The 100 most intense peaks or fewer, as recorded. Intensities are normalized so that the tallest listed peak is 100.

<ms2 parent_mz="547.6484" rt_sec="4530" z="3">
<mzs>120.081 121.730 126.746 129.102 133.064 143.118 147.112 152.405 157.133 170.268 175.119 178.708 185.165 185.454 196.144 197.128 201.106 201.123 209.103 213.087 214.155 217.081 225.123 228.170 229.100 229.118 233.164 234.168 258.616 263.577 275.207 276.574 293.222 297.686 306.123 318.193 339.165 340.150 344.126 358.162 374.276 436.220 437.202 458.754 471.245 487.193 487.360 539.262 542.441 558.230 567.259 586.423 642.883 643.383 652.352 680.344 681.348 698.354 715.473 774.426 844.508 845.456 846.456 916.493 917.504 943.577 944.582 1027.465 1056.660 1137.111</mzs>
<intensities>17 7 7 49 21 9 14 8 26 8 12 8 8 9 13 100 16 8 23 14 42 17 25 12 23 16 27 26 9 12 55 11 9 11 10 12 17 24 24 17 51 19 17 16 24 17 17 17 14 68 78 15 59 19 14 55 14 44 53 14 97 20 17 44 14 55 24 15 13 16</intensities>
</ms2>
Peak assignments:
147.112	y1+ +K
275.207	y2+ +K
374.276	y3+ +V
487.360	y4+ +I
586.423	y5+ +V
715.473	y6+ +E
844.508	y7+ +E
943.577	y8+ +V
1056.660	y9+ +L
642.883	y11++ +PM
698.354	b6+
129.102	y1-H2O+
225.123	b2-NH3+
339.165	b3-H2O+
340.150	b3-NH3+
436.220	b4-H2O+
437.202	b4-NH3+
567.259	b5-H2O+
680.344	b6-H2O+
214.155	a2+
201.106	internal PM-CO
201.123	internal LD-CO
213.087	internal DP
228.170	internal VK
229.100	internal PM
229.118	internal LD
344.126	internal DPM
358.162	internal VEE
471.245	internal LVEE
643.383	y11++ isotope
681.348	b6-H2O+ isotope
944.582	y8+ isotope
Match: QLDPMLVEEVIVKK
ID confidence: 99%
Chemical formula: C74H129N17O22S; Precursor mass error: +0.9 ppm; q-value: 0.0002; Order taken from the database: Q1-D3, P4-M5

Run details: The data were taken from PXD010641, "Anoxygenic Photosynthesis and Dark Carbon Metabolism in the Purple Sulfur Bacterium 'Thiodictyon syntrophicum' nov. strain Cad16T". The sample was prepared from Candidatus Thiodictyon syntrophicum str. Cad16. Conditions of this sample: strain: Cad16T; genome: GCA_002813775.1; material: cells from in situ dialysis bag culture; medium: autotrophic Pfennig's medium II; setting: Lake Cadagno chemocline, in situ. Protease: trypsin. Peptides were fragmented with HCD and the spectra were recorded on Q Exactive.